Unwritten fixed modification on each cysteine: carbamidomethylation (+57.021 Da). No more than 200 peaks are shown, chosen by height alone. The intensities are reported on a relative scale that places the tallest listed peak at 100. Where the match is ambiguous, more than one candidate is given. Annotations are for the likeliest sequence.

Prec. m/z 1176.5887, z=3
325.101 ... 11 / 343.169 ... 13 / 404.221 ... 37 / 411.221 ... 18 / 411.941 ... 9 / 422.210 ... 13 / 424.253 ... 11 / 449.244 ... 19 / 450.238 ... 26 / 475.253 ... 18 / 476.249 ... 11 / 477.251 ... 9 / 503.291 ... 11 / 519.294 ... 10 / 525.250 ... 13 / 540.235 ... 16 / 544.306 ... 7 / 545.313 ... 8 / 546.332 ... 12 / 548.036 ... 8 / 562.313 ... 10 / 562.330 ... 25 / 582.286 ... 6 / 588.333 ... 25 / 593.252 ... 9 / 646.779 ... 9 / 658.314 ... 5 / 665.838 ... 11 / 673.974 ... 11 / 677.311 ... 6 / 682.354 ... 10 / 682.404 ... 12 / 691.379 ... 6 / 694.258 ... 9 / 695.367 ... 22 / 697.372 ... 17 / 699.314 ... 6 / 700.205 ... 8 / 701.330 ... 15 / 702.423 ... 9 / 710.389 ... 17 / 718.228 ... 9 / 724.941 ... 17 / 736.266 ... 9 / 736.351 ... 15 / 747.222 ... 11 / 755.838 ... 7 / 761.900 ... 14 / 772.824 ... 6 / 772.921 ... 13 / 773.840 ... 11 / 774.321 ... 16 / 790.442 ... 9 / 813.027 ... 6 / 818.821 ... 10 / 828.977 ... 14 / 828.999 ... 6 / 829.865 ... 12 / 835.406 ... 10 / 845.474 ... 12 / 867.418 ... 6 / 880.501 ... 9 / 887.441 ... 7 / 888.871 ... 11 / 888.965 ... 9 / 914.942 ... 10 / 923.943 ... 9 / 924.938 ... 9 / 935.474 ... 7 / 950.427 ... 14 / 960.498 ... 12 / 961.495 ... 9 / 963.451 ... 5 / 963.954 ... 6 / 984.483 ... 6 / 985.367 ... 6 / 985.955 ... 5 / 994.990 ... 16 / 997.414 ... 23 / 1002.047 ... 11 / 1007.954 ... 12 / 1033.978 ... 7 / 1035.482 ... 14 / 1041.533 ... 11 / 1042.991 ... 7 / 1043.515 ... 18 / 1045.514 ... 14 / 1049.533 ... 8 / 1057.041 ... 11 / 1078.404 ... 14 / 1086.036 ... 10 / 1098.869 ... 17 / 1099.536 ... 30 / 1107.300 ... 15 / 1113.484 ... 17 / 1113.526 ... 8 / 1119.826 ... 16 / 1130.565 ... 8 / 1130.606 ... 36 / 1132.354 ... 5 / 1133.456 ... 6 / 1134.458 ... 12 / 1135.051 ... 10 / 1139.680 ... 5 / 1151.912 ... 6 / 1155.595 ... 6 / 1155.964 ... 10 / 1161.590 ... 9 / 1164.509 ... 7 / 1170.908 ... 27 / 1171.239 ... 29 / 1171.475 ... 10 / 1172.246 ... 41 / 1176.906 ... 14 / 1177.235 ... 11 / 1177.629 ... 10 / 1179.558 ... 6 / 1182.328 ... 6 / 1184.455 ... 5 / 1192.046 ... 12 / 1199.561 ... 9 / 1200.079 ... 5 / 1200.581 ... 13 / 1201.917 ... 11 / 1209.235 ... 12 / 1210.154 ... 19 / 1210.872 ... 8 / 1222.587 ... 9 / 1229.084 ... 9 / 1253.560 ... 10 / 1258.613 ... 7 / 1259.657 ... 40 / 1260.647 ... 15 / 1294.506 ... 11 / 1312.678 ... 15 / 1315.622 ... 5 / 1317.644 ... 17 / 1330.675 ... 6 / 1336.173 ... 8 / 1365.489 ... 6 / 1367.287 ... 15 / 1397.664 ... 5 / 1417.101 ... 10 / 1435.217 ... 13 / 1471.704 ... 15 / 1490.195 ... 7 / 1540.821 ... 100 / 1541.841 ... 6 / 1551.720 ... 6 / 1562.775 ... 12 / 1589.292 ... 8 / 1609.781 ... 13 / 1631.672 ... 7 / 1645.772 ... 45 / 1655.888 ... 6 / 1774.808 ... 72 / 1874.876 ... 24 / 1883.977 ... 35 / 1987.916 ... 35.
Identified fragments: y4 404.221; y5 475.253; y6 588.333; y9 845.474; y10 960.498; y12 1130.606; y13 1259.657; y14 1330.675; y14²⁺ 665.838; y16 1540.821; y21²⁺ 1057.041; b4 449.244; b5 562.330; b13²⁺ 773.840; b14 1645.772; b15 1774.808; b17 1987.916; b18²⁺ 1042.991; b19²⁺ 1099.536; b20²⁺ 1135.051; b21²⁺ 1199.561; b29²⁺ 1562.775; y14-H2O 1312.678; y16-H2O²⁺ 761.900; b5-H2O 544.306; b6-H2O 691.379; b8-NH3 935.474; b12-H2O 1397.664; b12-H2O²⁺ 699.314; b17-NH3²⁺ 985.955; b18-H2O²⁺ 1033.978; b30-H2O²⁺ 1589.292; prec-NH3³⁺ 1170.908; VNPL internal 424.253; y10 isotope 961.495; prec-NH3³⁺ isotope 1171.239
ID: ALYTLFDKSDCTMVEVNPLAEGLDGSLIAADAK
Chance of being right: 90%
Alternatives: none found
Formula: C154H247N37O53S2 | Theoretical neutral mass: 3526.7211 Da | Explained intensity: 35% | Protein's organism: Chlamydomonas reinhardtii | Measured neutral mass: 3526.744 Da

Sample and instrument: Organism: Chlamydomonas reinhardtii. The enzyme used for digestion was trypsin. Acquired on Q Exactive.